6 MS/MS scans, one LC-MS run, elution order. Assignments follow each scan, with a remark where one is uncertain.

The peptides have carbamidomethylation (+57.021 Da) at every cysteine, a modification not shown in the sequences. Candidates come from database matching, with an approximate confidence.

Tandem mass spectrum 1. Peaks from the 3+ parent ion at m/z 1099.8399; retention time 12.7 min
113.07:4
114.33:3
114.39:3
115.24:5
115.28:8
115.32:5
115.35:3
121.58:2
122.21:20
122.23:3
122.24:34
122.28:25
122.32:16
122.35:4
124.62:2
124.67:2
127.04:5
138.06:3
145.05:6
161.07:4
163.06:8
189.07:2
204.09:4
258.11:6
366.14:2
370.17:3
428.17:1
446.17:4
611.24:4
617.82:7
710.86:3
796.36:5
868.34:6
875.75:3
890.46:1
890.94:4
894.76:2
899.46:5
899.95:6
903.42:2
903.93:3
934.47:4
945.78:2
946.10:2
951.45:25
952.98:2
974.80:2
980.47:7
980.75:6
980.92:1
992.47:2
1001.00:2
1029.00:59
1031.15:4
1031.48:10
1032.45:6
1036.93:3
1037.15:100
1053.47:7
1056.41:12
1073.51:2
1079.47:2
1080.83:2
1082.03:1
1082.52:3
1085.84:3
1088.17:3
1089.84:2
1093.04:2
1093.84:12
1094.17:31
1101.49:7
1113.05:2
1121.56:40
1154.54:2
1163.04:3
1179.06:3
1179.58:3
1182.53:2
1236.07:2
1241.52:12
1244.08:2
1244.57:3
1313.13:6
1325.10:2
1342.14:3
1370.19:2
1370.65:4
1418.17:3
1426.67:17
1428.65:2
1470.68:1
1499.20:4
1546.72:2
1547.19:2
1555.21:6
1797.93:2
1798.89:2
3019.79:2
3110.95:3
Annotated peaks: 934.47 (y10), 617.82 (y13^2 +SGR), 710.86 (y15^2 +GE), 903.42 (y19^2), 980.47 (y21^2 +GP), 1029.00 (y22^2 +P), 1093.04 (y23^2 +K), 1121.56 (y24^2 +G), 1179.06 (y25^2 +D), 1236.07 (y26^2 +N), 1313.13 (y28^2 +PG), 1426.67 (y31^2 +P(ox)GG), 1555.21 (y34^2 +P(ox)GS), 1037.15 (y34^3), 1080.83 (y35^3 +M), 189.07 (b2 +GM), 446.17 (b5 +P(ox)GS), 1056.41 (b12), 1241.52 (b14 +GK), 1032.45 (b23^2), 1182.53 (b26^2 +SGR), 1113.05 (y24-17^2), 1418.17 (y31-17^2), 1546.72 (y34-17^2), 428.17 (b5-18), 161.07 (a2), 1093.84 (prec-18^3), 1094.17 (prec-17^3), 258.11 (int(P(ox)GS))
Interpretation: GMP(ox)GSP(ox)GGPGNDGKPGPP(ox)GSQGESGRPGPP(ox)GPSGPR
P(correct): 20%
Other possibilities: GMP(ox)GSP(ox)GGPGNDGKPGPP(ox)GSQGESGRP(ox)GPPGPSGPR, 20%

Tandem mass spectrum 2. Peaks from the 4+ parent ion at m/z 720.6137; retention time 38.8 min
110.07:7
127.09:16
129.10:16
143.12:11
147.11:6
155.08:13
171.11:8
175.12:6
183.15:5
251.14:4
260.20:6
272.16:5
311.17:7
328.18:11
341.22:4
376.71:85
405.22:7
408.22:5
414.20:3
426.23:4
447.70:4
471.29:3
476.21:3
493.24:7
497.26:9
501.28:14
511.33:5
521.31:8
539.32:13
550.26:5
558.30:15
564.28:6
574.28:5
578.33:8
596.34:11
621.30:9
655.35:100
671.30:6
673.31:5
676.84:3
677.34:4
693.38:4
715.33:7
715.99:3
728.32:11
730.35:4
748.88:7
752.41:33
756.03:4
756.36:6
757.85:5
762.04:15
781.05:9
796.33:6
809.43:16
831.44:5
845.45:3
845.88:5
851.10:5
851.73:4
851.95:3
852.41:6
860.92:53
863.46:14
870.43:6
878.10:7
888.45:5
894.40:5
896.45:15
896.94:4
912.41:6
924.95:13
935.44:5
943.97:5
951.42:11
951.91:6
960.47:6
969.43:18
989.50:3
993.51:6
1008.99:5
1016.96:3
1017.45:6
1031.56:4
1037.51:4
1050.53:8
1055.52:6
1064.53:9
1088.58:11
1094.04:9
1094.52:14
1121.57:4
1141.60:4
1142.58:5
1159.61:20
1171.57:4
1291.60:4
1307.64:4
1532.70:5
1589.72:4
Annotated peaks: 175.12 (y1 +R), 501.28 (y5), 251.14 (y5^2), 558.30 (y6 +G), 655.35 (y7 +P), 328.18 (y7^2), 752.41 (y8 +P), 376.71 (y8^2), 809.43 (y9 +G), 405.22 (y9^2), 896.45 (y10 +S), 993.51 (y11 +P), 497.26 (y11^2), 1050.53 (y12 +G), 1121.57 (y13 +A), 1307.64 (y15 +GE), 860.92 (y19^2), 574.28 (y19^3), 924.95 (y21^2 +GA), 960.47 (y22^2 +A), 1008.99 (y23^2 +P), 1037.51 (y24^2 +G), 1094.04 (y25^2 +P(ox)), 762.04 (y26^3 +P), 781.05 (y27^3 +G), 851.10 (y29^3 +PI), 171.11 (b2 +GL), 272.16 (b3 +T), 426.23 (b5 +GP), 539.32 (b6 +I), 596.34 (b7 +G), 863.46 (b10 +PP(ox)G), 1031.56 (b12 +PA), 1088.58 (b13 +G), 1159.61 (b14 +A), 943.97 (b22^2), 1064.53 (b25^2 +PSG), 852.41 (y19-17^2), 311.17 (b4-18), 408.22 (b5-18), 521.31 (b6-18), 578.33 (b7-18), 845.45 (b10-18), 1141.60 (b14-18), 1055.52 (b25-18^2), 143.12 (a2), 511.33 (a6), 127.09 (int(GP-28)), 155.08 (int(GP)), 414.20 (int(P(ox)GDK)), 493.24 (int(PP(ox)GPAG))
Interpretation: GLTGPIGPP(ox)GPAGAP(ox)GDKGEAGPSGPPGPTGAR
P(correct): 70%

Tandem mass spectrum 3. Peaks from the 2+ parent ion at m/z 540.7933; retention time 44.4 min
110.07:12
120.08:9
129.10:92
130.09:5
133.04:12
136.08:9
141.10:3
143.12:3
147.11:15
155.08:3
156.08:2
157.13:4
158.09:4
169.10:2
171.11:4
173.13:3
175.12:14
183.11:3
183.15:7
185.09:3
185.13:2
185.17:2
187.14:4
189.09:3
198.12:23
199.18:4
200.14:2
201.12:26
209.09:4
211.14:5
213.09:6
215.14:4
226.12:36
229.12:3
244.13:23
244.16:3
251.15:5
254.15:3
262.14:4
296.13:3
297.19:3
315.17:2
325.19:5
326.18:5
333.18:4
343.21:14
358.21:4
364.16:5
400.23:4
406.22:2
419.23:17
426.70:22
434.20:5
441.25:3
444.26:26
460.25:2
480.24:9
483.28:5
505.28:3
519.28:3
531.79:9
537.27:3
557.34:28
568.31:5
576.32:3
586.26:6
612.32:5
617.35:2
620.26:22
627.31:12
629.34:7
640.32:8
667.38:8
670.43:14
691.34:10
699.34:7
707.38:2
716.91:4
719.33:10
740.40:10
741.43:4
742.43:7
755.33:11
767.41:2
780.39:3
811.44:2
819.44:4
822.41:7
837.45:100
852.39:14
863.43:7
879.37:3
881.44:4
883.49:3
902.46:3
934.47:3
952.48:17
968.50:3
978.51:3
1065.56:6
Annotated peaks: 147.11 (y1 +K), 262.14 (y2 +D), 333.18 (y3 +A), 480.24 (y4 +F), 627.31 (y5 +F), 740.40 (y6 +L), 837.45 (y7 +P), 419.23 (y7^2), 483.28 (y8^2 +K), 244.13 (b2 +N(deam)K), 819.44 (b7), 934.47 (b8 +D), 129.10 (y1-18), 130.09 (y1-17), 226.12 (b2-18), 531.79 (prec-18^2), 358.21 (int(PLF)), 505.28 (int(PLFF)), 576.32 (int(PLFFA)), 691.34 (int(PLFFAD)), 120.08 (imm F)
Interpretation: N(deam)KPLFFADK
P(correct): 99%

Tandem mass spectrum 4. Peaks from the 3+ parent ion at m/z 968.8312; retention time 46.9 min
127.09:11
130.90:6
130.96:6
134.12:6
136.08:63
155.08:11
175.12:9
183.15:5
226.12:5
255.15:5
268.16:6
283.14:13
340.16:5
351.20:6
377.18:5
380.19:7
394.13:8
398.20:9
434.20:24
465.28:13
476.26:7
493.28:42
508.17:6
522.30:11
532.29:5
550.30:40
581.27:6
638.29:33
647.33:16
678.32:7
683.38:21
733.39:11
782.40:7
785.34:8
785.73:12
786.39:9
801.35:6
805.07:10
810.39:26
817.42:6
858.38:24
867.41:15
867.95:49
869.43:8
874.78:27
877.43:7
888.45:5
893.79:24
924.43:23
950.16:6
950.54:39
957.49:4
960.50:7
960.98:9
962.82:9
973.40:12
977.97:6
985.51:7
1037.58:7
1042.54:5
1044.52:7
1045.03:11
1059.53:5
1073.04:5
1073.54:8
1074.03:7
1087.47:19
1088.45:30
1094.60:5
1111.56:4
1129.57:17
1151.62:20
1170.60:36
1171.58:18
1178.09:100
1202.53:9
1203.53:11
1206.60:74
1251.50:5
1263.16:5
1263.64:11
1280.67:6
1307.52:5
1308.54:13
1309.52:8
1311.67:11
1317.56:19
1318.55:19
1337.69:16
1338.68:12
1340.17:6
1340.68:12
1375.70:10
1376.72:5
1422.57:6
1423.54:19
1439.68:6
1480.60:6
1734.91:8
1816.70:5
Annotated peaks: 175.12 (y1 +R), 683.38 (y7), 950.54 (y10 +PGL), 1037.58 (y11 +S), 1094.60 (y12 +G), 1151.62 (y13 +G), 1280.67 (y14 +E), 1337.69 (y15 +G), 733.39 (y16^2 +K), 867.95 (y19^2 +PGD), 960.50 (y21^2 +GQ), 1044.52 (y23^2 +PA), 1073.04 (y24^2 +G), 1129.57 (y25^2 +P(ox)), 1178.09 (y26^2 +P), 1206.60 (y27^2 +G), 1263.16 (y28^2 +I), 1311.67 (y29^2 +P), 1340.17 (y30^2 +G), 893.79 (y30^3), 1375.70 (y31^2 +A), 155.08 (b2 +GP), 226.12 (b3 +A), 283.14 (b4 +G), 380.19 (b5 +P), 493.28 (b6 +I), 550.30 (b7 +G), 817.42 (b10 +PP(ox)G), 985.51 (b12 +PA), 1042.54 (b13 +G), 1170.60 (b14 +Q), 1439.68 (b17 +PGD), 877.43 (b20^2 +KGE), 977.97 (b23^2 +GGS), 1111.56 (b26^2 +PGL), 255.15 (y2-17), 1263.64 (y14-17), 782.40 (y17-17^2), 532.29 (b7-18), 127.09 (a2), 465.28 (a6), 522.30 (a7), 962.82 (prec-18^3), 268.16 (int(GPI)), 340.16 (int(GQPG)), 398.20 (int(PGDK)), 1073.54 (y24^2 13C)
Interpretation: GPAGPIGPP(ox)GPAGQPGDKGEGGSPGLP(ox)GIAGPR
P(correct): 60%
Other possibilities: PGAGPIGPP(ox)GPAGQPGDKGEGGSPGLP(ox)GIAGPR, 10%

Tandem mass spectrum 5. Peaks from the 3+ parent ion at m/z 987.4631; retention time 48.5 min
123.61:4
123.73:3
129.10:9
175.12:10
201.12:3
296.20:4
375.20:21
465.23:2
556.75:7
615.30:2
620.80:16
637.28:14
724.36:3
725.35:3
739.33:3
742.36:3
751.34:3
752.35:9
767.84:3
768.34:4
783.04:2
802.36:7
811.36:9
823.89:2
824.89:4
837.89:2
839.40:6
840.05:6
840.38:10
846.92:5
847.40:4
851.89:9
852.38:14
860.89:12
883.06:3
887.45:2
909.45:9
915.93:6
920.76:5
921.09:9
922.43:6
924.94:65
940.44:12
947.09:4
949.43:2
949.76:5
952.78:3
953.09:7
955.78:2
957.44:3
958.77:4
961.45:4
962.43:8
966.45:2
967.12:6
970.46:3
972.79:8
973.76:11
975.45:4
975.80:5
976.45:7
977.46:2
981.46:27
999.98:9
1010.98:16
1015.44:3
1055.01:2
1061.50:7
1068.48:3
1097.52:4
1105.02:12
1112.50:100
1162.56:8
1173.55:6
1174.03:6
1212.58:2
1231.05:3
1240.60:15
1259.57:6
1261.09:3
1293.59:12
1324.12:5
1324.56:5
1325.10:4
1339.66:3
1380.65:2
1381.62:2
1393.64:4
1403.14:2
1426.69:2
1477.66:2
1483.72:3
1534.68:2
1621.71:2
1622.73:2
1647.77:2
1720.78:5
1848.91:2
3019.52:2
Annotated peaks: none
Interpretation: unassigned

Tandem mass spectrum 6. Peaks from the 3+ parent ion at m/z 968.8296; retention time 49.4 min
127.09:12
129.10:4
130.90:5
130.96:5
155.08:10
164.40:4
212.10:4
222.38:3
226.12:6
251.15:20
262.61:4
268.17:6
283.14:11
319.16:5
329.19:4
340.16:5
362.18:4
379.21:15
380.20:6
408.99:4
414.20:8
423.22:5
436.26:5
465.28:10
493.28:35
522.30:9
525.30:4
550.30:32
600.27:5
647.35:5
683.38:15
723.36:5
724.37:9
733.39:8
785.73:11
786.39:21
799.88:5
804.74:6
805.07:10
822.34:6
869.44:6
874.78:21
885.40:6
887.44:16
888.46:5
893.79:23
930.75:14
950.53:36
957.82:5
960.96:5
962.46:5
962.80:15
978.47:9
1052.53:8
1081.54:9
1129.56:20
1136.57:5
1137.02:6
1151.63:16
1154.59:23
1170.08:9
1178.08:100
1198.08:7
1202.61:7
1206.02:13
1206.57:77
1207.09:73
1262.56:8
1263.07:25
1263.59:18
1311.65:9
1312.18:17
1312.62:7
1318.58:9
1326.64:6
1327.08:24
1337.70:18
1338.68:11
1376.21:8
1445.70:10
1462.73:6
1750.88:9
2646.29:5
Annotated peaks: 329.19 (y3 +GPR), 683.38 (y7), 950.53 (y10 +PGL), 1151.63 (y13 +GGS), 1337.70 (y15 +GE), 733.39 (y16^2 +K), 1750.88 (y19 +P(ox)GD), 1052.53 (y23^2), 1129.56 (y25^2 +PG), 1178.08 (y26^2 +P), 1311.65 (y29^2 +PIG), 893.79 (y30^3 +G), 155.08 (b2 +GP), 226.12 (b3 +A), 283.14 (b4 +G), 380.20 (b5 +P), 493.28 (b6 +I), 550.30 (b7 +G), 647.35 (b8 +P), 1154.59 (b14), 1198.08 (y27-17^2), 362.18 (b5-18), 1136.57 (b14-18), 127.09 (a2), 465.28 (a6), 522.30 (a7), 962.80 (prec-18^3), 268.17 (int(GPI)), 436.26 (int(PAGPI))
Interpretation: GPAGPIGPPGPAGQP(ox)GDKGEGGSPGLP(ox)GIAGPR
P(correct): 35%

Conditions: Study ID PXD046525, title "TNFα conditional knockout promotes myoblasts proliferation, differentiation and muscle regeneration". Species: Mus musculus. The study asks how loss of TNFα in muscle affects myoblast differentiation and which proteins in the TNFα pathway change. Primary myoblasts from floxed control and TNFα conditional knockout mice were differentiated for 2 days, and their nuclear and cytoplasmic proteins were profiled separately. The sample: material: primary myoblasts; genotype: floxed control (Tnf flox); time: 2 days differentiation; extract: nuclear protein fraction. Protease for the digest: trypsin. MS/MS on Orbitrap Exploris 480, fragmentation by HCD.